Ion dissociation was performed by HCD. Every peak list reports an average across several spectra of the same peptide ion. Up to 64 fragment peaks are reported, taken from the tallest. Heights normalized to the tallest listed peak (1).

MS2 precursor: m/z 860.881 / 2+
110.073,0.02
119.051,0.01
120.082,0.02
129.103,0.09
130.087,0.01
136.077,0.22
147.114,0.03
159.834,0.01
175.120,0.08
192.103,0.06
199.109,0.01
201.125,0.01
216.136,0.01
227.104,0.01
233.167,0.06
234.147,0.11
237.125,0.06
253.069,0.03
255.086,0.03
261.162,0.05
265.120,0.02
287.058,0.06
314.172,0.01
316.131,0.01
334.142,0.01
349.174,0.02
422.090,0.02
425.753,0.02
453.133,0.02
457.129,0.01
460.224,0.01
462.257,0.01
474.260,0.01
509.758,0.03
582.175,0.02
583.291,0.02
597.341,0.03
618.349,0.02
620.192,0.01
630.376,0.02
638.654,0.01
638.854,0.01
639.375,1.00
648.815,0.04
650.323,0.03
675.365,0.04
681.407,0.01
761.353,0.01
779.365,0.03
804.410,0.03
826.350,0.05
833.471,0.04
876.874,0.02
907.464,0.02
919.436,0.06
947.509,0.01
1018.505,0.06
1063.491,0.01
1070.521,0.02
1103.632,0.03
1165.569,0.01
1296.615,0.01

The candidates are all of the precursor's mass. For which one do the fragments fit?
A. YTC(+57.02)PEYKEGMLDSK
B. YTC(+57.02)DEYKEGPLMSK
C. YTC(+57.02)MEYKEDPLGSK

Option A, YTC(+57.02)PEYKEGMLDSK. Match counts for b and y ions: 11 for A, 6 for B and 8 for C.

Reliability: confident
Fragment matches:
  129.103 y1-H2O
  130.087 y1-NH3
  136.077 Imm-Y
  147.114 y1
  216.136 y2-H2O
  234.147 y2
  237.125 a2
  265.120 b2
  349.174 y3
  462.257 y4
  648.815 y11++
  650.323 y6
  761.353 y7-H2O
  779.365 y7
  907.464 y8
  1070.521 y9
  1296.615 y11